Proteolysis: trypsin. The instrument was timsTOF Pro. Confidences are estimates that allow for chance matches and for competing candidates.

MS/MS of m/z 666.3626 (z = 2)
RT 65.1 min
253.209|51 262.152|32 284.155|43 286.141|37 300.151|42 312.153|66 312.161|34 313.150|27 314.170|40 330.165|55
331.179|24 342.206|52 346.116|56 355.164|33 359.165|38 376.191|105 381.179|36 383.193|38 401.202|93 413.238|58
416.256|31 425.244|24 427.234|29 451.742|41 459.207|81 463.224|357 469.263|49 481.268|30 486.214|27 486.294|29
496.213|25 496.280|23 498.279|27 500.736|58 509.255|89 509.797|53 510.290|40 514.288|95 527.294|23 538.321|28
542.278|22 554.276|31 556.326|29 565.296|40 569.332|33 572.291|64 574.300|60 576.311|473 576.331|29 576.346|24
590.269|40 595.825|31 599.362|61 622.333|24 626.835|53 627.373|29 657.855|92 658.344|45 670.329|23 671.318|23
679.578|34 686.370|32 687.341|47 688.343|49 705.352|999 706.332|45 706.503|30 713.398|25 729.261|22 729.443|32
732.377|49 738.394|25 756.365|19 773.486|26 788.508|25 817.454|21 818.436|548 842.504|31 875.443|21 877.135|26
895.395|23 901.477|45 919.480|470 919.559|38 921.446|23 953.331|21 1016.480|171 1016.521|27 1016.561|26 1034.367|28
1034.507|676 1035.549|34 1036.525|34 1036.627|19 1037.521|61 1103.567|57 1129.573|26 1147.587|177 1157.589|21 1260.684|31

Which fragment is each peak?
y2 = 262.152, y3 = 376.191, y4 = 463.224, y5 = 576.311, y6 = 705.352, y7 = 818.436, y8 = 919.480, y9 = 1034.507, y10 = 1147.587, y10^2 = 574.300, y11 = 1260.684, b4 = 413.238, b5 = 514.288, b6 = 627.373, b11 = 1157.589, y3-NH3 = 359.165, y6-H2O = 687.341, y7-NH3^2 = 401.202, y8-H2O = 901.477, y9-H2O = 1016.521, y9-NH3^2 = 509.255, y10-H2O = 1129.573, y10-H2O^2 = 565.296, y11-NH3^2 = 622.333, b5-H2O = 496.280, b7-H2O = 738.394, a5 = 486.294, precursor-NH3^2 = 657.855, int LDT-H2O = 312.153, int LDT = 330.165, int DTLE = 459.207

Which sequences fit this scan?
* ALLDTLELSNSR - confident

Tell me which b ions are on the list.
b4, b5, b6 and b11.

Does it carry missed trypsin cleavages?
No site was missed.

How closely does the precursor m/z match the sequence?
Theory gives m/z 666.3619; the error is then +1.1 ppm.

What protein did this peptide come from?
Neutral alpha-glucosidase AB (ganaba, A0A9R0A0P6, Cyprinus carpio), residues 51 to 62; the same sequence is also encoded elsewhere (other genes: 28).